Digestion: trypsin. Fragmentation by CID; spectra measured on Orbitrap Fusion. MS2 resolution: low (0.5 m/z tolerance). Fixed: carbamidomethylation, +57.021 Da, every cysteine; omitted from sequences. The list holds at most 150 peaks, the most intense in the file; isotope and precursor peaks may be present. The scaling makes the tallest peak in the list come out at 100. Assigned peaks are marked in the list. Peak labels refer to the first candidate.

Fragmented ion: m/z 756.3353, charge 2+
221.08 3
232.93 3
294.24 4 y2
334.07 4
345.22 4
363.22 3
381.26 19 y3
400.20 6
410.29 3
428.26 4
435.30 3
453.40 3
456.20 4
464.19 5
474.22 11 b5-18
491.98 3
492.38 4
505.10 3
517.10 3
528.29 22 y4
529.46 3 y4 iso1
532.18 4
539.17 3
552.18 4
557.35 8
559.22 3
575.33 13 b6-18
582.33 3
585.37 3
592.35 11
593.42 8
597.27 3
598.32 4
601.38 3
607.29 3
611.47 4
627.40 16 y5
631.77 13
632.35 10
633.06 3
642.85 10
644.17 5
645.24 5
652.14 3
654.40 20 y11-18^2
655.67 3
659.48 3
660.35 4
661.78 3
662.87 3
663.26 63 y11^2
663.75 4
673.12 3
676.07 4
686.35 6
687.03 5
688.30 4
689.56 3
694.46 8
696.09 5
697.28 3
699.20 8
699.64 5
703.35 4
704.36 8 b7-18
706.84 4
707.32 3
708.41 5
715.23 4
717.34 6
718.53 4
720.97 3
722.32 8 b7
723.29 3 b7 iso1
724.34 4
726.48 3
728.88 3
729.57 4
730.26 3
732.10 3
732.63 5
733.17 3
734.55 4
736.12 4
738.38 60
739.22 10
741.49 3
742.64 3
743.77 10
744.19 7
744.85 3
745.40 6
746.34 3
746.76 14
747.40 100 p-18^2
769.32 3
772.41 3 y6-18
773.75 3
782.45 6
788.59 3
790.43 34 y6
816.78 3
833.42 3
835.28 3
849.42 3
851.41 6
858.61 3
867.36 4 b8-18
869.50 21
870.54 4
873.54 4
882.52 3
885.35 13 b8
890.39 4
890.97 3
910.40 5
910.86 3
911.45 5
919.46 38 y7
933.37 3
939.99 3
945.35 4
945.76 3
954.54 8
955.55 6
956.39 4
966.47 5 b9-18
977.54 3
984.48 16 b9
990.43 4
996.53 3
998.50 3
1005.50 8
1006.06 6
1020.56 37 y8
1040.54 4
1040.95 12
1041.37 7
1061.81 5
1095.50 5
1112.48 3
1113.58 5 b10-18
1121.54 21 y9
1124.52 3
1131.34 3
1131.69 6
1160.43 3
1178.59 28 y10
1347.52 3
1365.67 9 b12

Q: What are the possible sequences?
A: GEFGTTEYVM[Oxidation]SFK 99%

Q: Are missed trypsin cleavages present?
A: There are none.

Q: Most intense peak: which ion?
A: That's p-18^2 at m/z 747.40, in other words the whole peptide after loss of water.